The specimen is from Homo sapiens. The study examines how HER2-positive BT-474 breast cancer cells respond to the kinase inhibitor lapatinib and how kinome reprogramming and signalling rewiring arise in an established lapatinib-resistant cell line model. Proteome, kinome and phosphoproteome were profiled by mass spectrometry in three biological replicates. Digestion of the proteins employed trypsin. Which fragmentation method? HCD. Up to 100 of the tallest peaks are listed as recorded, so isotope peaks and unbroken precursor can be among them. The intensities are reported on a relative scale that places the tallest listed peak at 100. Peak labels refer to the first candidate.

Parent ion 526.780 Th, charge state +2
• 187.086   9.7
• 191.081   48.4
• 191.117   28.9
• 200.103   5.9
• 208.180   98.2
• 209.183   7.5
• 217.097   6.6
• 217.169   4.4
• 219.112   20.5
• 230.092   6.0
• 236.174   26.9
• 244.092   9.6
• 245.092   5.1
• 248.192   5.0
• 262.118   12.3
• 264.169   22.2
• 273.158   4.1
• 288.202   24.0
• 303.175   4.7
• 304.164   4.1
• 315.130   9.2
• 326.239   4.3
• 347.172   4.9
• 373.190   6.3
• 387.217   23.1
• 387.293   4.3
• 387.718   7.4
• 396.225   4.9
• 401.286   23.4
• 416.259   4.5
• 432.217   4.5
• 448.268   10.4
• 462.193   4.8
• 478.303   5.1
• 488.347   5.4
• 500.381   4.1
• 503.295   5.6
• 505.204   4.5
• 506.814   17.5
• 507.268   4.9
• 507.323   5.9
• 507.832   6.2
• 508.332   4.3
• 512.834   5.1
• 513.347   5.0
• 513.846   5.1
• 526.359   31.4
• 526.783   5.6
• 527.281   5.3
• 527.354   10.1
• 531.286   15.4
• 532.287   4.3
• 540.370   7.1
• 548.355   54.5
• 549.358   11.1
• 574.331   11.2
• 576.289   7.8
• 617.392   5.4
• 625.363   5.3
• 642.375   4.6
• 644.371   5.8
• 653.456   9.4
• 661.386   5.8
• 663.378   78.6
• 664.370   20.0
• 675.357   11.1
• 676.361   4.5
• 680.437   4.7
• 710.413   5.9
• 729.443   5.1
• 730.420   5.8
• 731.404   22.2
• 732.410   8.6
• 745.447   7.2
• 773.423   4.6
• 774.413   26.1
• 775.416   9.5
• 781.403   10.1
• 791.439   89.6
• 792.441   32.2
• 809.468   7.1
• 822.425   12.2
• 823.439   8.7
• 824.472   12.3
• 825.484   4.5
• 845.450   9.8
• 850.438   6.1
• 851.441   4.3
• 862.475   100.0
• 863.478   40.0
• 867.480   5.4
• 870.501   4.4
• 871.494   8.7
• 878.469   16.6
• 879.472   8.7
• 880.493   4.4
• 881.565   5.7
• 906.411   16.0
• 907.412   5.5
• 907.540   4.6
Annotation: y2+ 288.20; y3+ 401.29; y4+ 548.36; y5+ 663.38; y6+ 791.44; y6++ 396.23; y7+ 862.48; b1+ 191.08; b2+ 262.12; b4+ 505.20; y6-H2O+ 773.42; y6-NH3+ 774.41; y6-H2O++ 387.22; y7-NH3+ 845.45; internal AQ 200.10; internal QD 244.09; internal AQD 315.13; y6-H2O++ isotope 387.72; y4+ isotope 549.36; y6-NH3+ isotope 775.42; y6+ isotope 792.44; y7+ isotope 863.48
Interpretation: [Carbamyl]-FAQDFLIR
Estimated probability: 99%
Protein's organism: Homo sapiens